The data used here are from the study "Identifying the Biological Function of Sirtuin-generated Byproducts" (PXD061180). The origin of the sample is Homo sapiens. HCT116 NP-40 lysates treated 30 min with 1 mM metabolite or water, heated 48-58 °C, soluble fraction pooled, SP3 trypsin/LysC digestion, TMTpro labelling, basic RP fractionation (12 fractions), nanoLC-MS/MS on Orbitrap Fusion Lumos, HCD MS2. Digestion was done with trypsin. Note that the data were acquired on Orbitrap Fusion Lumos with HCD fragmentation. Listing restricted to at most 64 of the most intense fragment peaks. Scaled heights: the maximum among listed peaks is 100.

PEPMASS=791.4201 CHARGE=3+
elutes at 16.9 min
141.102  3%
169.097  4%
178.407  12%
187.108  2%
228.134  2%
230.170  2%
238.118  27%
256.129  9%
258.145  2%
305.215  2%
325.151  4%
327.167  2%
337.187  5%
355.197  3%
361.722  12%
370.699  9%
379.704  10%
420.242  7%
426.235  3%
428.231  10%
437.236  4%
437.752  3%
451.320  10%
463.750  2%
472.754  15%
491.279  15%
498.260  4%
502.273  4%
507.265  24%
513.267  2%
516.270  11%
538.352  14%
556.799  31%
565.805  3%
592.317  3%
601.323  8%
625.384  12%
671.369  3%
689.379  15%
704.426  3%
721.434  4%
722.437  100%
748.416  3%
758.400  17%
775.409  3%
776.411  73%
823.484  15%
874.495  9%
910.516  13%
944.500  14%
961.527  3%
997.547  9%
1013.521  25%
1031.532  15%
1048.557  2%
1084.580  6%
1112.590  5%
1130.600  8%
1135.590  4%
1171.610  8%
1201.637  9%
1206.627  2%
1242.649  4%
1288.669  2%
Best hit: [+304.2071]-DAPTSPASVASSSSTPSSK[+304.2071] - almost certain
Mods: a TMTpro tag on the N-terminus and a TMTpro tag on K19
Chemical formula: C87[13C]14H168N22[15N]4O38
Intensity explained: 71%
Bond coverage: 16 of 18
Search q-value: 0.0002
From protein: Transducin-like enhancer protein 3 (TLE3, Q04726)
Residues: 282-300
Organism: Homo sapiens
Observed mass: 2371.238 Da
Labelled peaks:
722.437: y4
776.411: b5
238.118: int(SPA-H2O)
1013.521: b8-H2O
758.400: b5-H2O
689.379: b4
491.279: b2
823.484: y5
1031.532: b8
944.500: b7
538.352: y2
910.516: y6
625.384: y3
361.722: y4^2+
451.320: y1
256.129: int(SPA)
1201.637: b10
997.547: y7
1171.610: y9
1130.600: b9
420.242: b1
1084.580: y8
1112.590: b9-H2O
1242.649: y10
169.097: int(AP)
426.235: int(PASVA)
671.369: y11^2+
748.416: a5
704.426: y4-H2O
141.102: int(AP-CO)
355.197: int(PASV)
1288.669: b11
305.215: whole tag
187.108: int(SV)
513.267: int(PASVAS)
258.145: int(ASV)